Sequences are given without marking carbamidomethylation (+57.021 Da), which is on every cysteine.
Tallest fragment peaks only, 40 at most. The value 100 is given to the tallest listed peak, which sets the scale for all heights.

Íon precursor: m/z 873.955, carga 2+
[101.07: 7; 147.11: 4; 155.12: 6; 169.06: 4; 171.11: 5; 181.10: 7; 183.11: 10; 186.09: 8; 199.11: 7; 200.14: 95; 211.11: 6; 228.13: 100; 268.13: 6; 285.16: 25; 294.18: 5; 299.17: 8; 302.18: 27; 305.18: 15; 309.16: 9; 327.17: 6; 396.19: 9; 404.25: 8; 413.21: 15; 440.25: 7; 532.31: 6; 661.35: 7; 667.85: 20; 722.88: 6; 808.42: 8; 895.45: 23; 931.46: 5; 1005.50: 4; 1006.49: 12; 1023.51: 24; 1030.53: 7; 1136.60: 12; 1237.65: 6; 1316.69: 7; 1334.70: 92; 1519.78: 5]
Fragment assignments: 101.07 (Q immonium), 147.11 (y1), 171.11 (int LG), 181.10 (int PT-H2O), 186.09 (int GQ), 199.11 (int PT), 200.14 (a2), 211.11 (b2-NH3), 228.13 (b2), 268.13 (b3-NH3), 285.16 (b3), 299.17 (int LGQ), 305.18 (y3), 309.16 (int QPT-H2O), 327.17 (int QPT), 396.19 (b4-NH3), 404.25 (y4), 413.21 (b4), 440.25 (int QPTI), 532.31 (y5), 661.35 (y6), 667.85 (y12 2+), 722.88 (y13-H2O 2+), 808.42 (y7), 895.45 (y8), 1005.50 (y9-H2O), 1006.49 (y9-NH3), 1023.51 (y9), 1136.60 (y10), 1237.65 (y11), 1316.69 (y12-H2O), 1334.70 (y12), 1519.78 (y14)
Peptide matches: {"NLGQPTIQSFEQVGTK": "99%"}
Modifications: none | Protein: Tissue factor (F3, P13726) | Protein positions: 139-154 | Taxon: Homo sapiens | Measured neutral mass: 1745.895 Da

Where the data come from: The analysed material came from Homo sapiens. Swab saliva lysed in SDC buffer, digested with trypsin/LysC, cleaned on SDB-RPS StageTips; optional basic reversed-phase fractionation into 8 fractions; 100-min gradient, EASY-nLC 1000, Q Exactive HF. Sample conditions: material: saliva; clinical group: healthy; fraction: 1. Fragmented by HCD.